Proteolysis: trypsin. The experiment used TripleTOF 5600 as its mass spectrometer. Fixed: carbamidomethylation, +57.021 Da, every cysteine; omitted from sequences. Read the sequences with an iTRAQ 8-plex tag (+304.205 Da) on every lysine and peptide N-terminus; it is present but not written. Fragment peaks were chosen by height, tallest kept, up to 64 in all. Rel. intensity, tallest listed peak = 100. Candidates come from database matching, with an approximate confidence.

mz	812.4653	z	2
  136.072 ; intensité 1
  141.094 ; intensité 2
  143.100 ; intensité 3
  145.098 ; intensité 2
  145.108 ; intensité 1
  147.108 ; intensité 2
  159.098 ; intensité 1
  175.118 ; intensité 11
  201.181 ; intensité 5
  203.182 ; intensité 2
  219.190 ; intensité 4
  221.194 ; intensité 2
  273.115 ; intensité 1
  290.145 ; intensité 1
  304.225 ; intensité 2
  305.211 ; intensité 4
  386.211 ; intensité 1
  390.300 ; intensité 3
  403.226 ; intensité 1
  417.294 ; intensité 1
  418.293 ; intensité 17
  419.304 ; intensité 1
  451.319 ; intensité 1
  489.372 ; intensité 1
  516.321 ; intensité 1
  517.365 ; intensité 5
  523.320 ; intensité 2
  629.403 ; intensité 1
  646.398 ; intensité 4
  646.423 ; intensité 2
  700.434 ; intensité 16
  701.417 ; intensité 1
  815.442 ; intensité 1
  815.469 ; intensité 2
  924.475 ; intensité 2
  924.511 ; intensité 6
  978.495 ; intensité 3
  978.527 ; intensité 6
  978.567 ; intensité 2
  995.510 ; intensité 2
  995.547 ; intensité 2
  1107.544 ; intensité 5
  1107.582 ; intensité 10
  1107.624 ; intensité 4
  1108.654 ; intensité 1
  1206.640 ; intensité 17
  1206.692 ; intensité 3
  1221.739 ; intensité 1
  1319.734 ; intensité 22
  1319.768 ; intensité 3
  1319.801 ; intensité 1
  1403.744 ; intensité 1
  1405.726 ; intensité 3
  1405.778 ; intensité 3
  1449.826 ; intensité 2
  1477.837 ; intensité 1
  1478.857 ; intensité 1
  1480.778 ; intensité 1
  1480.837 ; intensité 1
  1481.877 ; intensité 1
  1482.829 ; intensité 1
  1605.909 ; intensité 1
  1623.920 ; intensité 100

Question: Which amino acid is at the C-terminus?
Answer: Arginine, i.e. R.

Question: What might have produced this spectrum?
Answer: LVEYDALLLDR
Probability correct: 0.99

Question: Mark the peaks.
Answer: y1 +R at 175.118 | y2 +D at 290.145 | y3 +L at 403.226 | y4 +L at 516.321 | y5 +L at 629.403 | y6 +A at 700.434 | y7 +D at 815.469 | y8 +Y at 978.527 | y9 +E at 1107.582 | y10 +V at 1206.640 | b1 +L at 418.293 | b2 +V at 517.365 | b3 +E at 646.398 | b5 +YD at 924.511 | b6 +A at 995.547 | b10 at 1449.826 | y2-NH3 at 273.115 | y3-NH3 at 386.211 | a1 at 390.300 | a2 at 489.372 | precursor at 1623.920 | whole tag at 305.211

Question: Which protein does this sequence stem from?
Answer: phosphoenolpyruvate carboxylase (Ahy_B02g057774, A0A445ACW6), residues 32 to 42; the same sequence is also encoded elsewhere (other genes: 6).

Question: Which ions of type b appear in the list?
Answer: b1, b2, b3, b5, b6 and b10.

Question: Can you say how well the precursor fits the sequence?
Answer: Using the theoretical m/z of 812.4666, one obtains an error of -1.6 ppm.

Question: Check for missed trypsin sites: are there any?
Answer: None.